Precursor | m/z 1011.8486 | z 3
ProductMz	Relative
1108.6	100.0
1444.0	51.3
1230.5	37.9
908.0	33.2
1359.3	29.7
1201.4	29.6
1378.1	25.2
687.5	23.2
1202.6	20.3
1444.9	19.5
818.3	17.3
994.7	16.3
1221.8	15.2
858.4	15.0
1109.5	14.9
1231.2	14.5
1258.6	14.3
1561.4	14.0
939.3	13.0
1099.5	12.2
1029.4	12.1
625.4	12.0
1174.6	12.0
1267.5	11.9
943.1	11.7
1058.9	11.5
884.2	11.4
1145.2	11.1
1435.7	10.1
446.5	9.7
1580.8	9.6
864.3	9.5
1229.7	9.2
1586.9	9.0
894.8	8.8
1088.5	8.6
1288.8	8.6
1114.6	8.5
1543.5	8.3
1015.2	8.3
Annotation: 687.5 is y_6 | 818.3 is y_7 +M | 1088.5 is y_10 +AQA | 1029.4 is b_10 | 1258.6 is b_13 +GDG | 1108.6 is b_23^2+ | 1230.5 is b_25^2+ +MI | 1444.0 is b_29^2+ | 1543.5 is b_16-H2O | 858.4 is b_18-H2O^2+ | 1099.5 is b_23-H2O^2+ | 908.0 is b_19-H2O^2+ or y_18-H2O^2+ | 1201.4 is b_12 or y_11
Best candidate: EVATQTNDVAGDGTTTATVLAQAMIQEGLK (90%)
Error: +8.8 ppm; Explained intensity: 51%; Cleavages seen: 7 of 29; Neutral mass: 3032.524 Da; Residues the ladder does not order: E1-A10, G11-G13, T14-L20, A21-A23, Q26-L29

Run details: Species listed for the study: Acetobacterium wieringae and Anaerotignum neopropionicum DSM 3847. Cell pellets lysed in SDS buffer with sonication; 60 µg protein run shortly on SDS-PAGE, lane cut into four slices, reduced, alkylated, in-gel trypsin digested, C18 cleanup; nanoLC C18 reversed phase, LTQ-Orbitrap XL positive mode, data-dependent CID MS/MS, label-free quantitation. Conditions of this sample: strain: Acetobacterium wieringae strain JM + Anaerotignum neopropionicum DSM 3847; material: cell pellet; treatment: carbon monoxide with 20 mM acetate; medium: basal medium with 1 mM formate, 0.1 g/L yeast extract, 20 mM acetate, CO/N2/CO2 (50:30:20) headspace; time: day 15; extract: SDS lysate, in-gel trypsin digest; fraction: gel slice 2. The protease used was trypsin. The technique used to fragment the peptides was CID. Low-resolution MS/MS; allow 0.5 m/z on fragment masses.